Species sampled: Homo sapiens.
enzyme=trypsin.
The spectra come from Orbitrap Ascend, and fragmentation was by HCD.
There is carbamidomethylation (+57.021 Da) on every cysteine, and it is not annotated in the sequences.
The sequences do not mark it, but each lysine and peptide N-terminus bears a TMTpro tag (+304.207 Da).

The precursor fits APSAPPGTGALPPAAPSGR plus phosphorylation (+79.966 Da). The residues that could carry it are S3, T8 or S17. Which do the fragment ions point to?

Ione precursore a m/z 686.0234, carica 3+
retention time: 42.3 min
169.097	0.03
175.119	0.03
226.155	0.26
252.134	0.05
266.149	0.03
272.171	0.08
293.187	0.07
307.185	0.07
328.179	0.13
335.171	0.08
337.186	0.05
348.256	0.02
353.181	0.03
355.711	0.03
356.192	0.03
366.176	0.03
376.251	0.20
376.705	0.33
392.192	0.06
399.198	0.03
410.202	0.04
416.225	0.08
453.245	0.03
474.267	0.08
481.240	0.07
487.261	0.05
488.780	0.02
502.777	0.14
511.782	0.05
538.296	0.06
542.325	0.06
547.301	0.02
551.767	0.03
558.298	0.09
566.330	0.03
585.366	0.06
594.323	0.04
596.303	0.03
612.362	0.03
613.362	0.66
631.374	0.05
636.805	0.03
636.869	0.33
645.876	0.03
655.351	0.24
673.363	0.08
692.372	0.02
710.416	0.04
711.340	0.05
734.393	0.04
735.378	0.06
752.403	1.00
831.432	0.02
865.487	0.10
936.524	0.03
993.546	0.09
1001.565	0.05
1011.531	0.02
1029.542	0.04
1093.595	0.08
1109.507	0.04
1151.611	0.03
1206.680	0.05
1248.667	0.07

Answer: S3 (APS[Phospho]APPGTGALPPAAPSGR). Compatible with y15++ at 673.363, b4 at 711.340 and y14 at 1248.667: S3. Not compatible: T8. Evidence: y8++ at 376.705, y7 at 655.351 and y8 at 752.403. Fits S3. Does not fit S17.

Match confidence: very strong, 99%
Interpreted peaks:
169.10 → internal AP
175.12 → y1
252.13 → internal PPG
266.15 → internal APP
328.18 → y7++
337.19 → internal PPAA
348.26 → a1
353.18 → internal PPGT
376.25 → b1
376.71 → y8++
399.20 → y4-NH3
410.20 → internal PPGTG
416.23 → y4
481.24 → internal PPGTGA
487.26 → y5
542.33 → b3-H3PO4
558.30 → y6
613.36 → b4-H3PO4
655.35 → y7
673.36 → y15++
710.42 → b5-H3PO4
711.34 → b4
734.39 → y8-H2O
735.38 → y8-NH3
752.40 → y8
865.49 → y9
936.52 → y10
993.55 → y11
1093.60 → b10-H3PO4
1151.61 → y13
1206.68 → b11-H3PO4
1248.67 → y14